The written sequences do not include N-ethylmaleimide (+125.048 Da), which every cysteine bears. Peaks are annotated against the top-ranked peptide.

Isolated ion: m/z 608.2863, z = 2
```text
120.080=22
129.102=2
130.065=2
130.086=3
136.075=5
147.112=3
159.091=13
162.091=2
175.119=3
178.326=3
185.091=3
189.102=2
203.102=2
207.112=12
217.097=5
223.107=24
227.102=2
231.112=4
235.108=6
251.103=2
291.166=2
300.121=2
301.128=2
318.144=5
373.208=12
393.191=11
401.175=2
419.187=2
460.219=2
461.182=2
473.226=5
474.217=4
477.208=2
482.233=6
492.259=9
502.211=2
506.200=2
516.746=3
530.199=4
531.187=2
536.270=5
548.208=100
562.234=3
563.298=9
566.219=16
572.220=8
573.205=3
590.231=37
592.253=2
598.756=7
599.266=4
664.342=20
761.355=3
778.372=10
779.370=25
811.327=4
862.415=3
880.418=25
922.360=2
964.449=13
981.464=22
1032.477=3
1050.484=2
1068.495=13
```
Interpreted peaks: 175.119: y1; 393.191: y3; 492.259: y4; 563.298: y5; 664.342: y6; 779.370: y7; 880.418: y8; 981.464: y9; 1068.495: y10; 235.108: b2; 761.355: y7-H2O; 862.415: y8-H2O; 482.233: y9-H2O^2; 1050.484: y10-H2O; 217.097: b2-H2O; 318.144: b3-H2O; 419.187: b4-H2O; 207.112: a2; 120.080: immonium F
Best candidate: FSTTDTAVSMR 0.99
Modified residues: none | Chemical formula: C50H82N14O19S | Monoisotopic mass: 1214.5601 Da | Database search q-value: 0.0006 | Protein: Uncharacterized protein (AAT19DRAFT_14568, A0A2T0A877) | Position in protein: 393-403 | Precursor neutral mass: 1214.558 Da

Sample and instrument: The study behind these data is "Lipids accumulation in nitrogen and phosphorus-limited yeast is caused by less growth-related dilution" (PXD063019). Species in the dataset: Yarrowia lipolytica and Rhodotorula toruloides. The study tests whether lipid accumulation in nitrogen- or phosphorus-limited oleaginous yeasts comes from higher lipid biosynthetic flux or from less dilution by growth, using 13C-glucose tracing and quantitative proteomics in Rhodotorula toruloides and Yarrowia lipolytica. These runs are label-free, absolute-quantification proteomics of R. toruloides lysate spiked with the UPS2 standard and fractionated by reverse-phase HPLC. Sample details: strain: IFO0880; material: cells; method: label-free data-dependent acquisition, Orbitrap Fusion Lumos. Digestion protease: trypsin. Fragmentation: HCD.